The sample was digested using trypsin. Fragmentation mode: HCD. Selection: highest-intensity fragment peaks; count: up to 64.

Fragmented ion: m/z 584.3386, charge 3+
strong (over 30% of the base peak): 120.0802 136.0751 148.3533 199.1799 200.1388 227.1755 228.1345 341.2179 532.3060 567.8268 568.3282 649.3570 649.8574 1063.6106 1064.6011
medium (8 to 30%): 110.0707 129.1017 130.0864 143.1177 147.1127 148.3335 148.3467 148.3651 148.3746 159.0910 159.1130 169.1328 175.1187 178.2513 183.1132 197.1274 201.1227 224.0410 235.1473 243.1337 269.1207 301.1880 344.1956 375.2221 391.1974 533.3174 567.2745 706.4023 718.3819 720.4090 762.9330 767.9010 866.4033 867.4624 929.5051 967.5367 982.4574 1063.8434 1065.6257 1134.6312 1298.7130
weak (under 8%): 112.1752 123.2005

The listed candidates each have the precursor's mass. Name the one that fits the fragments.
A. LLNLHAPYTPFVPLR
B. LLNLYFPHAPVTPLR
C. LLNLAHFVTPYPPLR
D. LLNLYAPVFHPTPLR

LLNLYAPVFHPTPLR, choice D. b and y ions matched: 5 for A, 7 for B, 5 for C and 10 for D.

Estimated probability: 99%
What each peak is: 110.0707 -> immonium H | 120.0802 -> immonium F | 136.0751 -> immonium Y | 169.1328 -> int(PV-CO) | 175.1187 -> y1 | 197.1274 -> int(PV) | 199.1799 -> a2 | 200.1388 -> int(LN-CO) | 227.1755 -> b2 | 228.1345 -> int(LN) | 341.2179 -> b3 | 344.1956 -> int(PVF) | 391.1974 -> int(NLY) | 532.3060 -> y9++ | 567.8268 -> y10++ | 649.3570 -> y11++ | 649.8574 -> y11++ isotope | 720.4090 -> y6 | 762.9330 -> y13++ | 1063.6106 -> y9 | 1134.6312 -> y10